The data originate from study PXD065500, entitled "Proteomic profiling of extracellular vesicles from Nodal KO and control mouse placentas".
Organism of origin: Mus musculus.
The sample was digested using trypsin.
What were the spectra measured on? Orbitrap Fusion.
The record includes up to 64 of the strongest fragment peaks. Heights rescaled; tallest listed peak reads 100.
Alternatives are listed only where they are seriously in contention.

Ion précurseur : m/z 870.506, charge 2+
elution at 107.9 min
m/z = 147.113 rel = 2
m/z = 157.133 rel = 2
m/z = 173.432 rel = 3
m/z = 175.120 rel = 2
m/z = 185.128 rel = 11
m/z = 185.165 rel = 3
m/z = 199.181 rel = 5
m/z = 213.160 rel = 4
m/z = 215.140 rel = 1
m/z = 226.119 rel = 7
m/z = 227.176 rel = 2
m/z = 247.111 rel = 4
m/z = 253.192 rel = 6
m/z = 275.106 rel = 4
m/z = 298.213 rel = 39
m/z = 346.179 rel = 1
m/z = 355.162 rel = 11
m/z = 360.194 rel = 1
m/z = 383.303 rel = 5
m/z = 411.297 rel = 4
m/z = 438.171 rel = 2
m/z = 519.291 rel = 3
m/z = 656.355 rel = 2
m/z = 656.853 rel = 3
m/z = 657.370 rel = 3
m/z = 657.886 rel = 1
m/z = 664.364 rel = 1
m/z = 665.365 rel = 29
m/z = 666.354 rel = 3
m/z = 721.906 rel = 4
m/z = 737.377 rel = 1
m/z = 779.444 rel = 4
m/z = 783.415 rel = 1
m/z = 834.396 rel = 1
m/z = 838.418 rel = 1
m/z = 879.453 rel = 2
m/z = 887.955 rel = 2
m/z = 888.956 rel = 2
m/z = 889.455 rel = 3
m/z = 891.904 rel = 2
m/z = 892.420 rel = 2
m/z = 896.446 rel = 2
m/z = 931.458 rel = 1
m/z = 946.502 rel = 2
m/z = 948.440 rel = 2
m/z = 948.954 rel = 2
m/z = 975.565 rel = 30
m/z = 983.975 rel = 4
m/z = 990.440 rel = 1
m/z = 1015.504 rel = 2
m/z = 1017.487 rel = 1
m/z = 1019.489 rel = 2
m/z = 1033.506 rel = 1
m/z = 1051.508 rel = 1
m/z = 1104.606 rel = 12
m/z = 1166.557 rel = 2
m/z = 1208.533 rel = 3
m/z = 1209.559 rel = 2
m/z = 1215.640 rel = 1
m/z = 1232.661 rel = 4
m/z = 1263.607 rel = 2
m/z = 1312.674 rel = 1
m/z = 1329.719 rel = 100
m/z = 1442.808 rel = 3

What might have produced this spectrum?
- LAIIPQEPVLFSGTVR [99%]

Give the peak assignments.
{"a2": 157.13, "y1": 175.12, "b2": 185.13, "internal VL-CO": 185.17, "internal II-CO": 199.18, "internal VL": 213.16, "internal PQ": 226.12, "internal II": 227.18, "b3": 298.21, "internal PQE": 355.16, "a4": 383.30, "b4": 411.30, "y5": 519.29, "y12-H2O 2+": 656.36, "y12-NH3 2+": 656.85, "internal PQEPVL": 664.36, "y12 2+": 665.37, "y6": 666.35, "y13 2+": 721.91, "y7": 779.44, "y9": 975.57, "y10": 1104.61, "y11-NH3": 1215.64, "y11": 1232.66, "y12": 1329.72, "y13": 1442.81}

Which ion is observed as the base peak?
The identity of the m/z 1329.719 peak is y12: the last 12 residues (PQEPVLFSGTVR), charge 1+.